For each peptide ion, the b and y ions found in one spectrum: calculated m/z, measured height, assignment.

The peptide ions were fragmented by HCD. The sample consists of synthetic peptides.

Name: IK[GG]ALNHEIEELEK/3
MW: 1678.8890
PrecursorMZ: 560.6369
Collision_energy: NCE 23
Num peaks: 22
147.113 150 y1
276.155 50 y2
356.229 130 b2
389.239 50 y3
396.230 310 b6++
460.751 849 b7++
513.759 160 y8++
517.293 150 b8++
518.282 50 y4
540.350 30 b4
570.780 70 y9++
581.814 100 b9++
627.322 80 y10++
646.336 200 b10++
647.325 170 y5
662.841 999 y11++
702.878 170 b11++
760.409 519 y6
767.399 180 b12++
783.910 460 y12++
791.452 30 b6
889.451 250 y7

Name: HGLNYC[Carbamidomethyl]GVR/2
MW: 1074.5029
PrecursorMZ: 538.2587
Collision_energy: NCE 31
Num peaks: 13
175.119 100 y1
195.088 350 b2
308.172 90 b3
331.209 30 y3
422.215 40 b4
491.239 50 y4
585.278 30 b5
654.303 80 y5
768.346 270 y6
802.330 30 b7
881.430 350 y7
901.398 40 b8
938.451 999 y8

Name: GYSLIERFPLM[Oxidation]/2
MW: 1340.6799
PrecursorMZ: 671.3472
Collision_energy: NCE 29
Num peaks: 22
166.053 450 y1
221.092 330 b2
279.137 70 y2
308.124 490 b3
376.190 460 y3
421.208 160 b4
461.247 80 y7++
517.789 30 y8++
523.258 160 y4
532.282 30 b9++
534.292 30 b5
561.305 40 y9++
642.836 10 y10++
663.335 20 b6
679.360 250 y5
808.402 999 y6
819.436 220 b7
921.486 979 y7
966.504 280 b8
1034.570 220 y8
1121.602 290 y9
1176.641 210 b10

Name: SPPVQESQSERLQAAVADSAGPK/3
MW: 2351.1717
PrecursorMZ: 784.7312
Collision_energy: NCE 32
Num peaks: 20
185.092 220 b2
244.166 40 y2
282.145 60 b3
301.187 70 y3
372.224 30 y4
381.213 60 b4
459.256 120 y5
509.272 30 b5
574.283 40 y6
642.357 30 y13++
645.320 40 y7
744.389 40 y8
750.394 50 y15++
815.426 50 y9
857.940 180 y17++
886.463 60 y10
922.461 170 y18++
986.490 330 y19++
1036.024 140 y20++
1084.551 999 y21++

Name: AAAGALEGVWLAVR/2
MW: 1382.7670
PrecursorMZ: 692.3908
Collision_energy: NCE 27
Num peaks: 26
143.081 200 b2
175.119 100 y1
214.119 90 b3
271.140 320 b4
274.187 110 y2
342.177 440 b5
345.224 190 y3
455.261 220 b6
458.309 160 y4
521.806 40 y9++
557.324 20 y10++
584.304 140 b7
621.354 60 y12++
641.325 60 b8
644.388 490 y5
740.394 90 b9
743.456 150 y6
800.478 999 y7
926.473 30 b10
929.520 919 y8
1039.557 30 b11
1042.604 649 y9
1110.594 10 b12
1113.641 140 y10
1170.663 240 y11
1241.700 80 y12

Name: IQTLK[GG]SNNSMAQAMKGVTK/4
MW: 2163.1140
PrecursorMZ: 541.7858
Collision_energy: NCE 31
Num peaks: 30
147.113 220 y1
242.150 729 b2
248.160 170 y2
332.197 30 y6++
343.198 170 b3
367.715 30 y7++
404.250 190 y4
431.744 80 y8++
450.251 30 b7++
456.282 30 b4
467.263 400 y9++
532.345 120 y5
532.783 430 y10++
570.287 350 y15+++
576.299 619 y11++
607.982 240 y16+++
616.309 50 b10++
633.321 490 y12++
641.664 559 y17+++
663.386 260 y6
673.343 200 b18+++
684.351 140 y18+++
690.342 260 y13++
733.858 999 y14++
854.927 589 y15++
862.482 220 y8
911.469 70 y16++
933.519 360 y9
1064.559 110 y10
1151.591 50 y11

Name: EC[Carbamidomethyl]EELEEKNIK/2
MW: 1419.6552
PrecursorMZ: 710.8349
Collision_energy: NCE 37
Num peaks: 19
147.113 723 y1
260.197 319 y2
290.081 999 b2
374.240 850 y3
419.123 574 b3
437.256 64 y7++
501.777 21 y8++
502.335 659 y4
548.166 128 b4
566.298 21 y9++
631.377 595 y5
646.314 106 y10++
661.250 64 b5
760.420 723 y6
790.292 42 b6
873.504 489 y7
1002.547 319 y8
1131.589 234 y9
1161.473 42 b9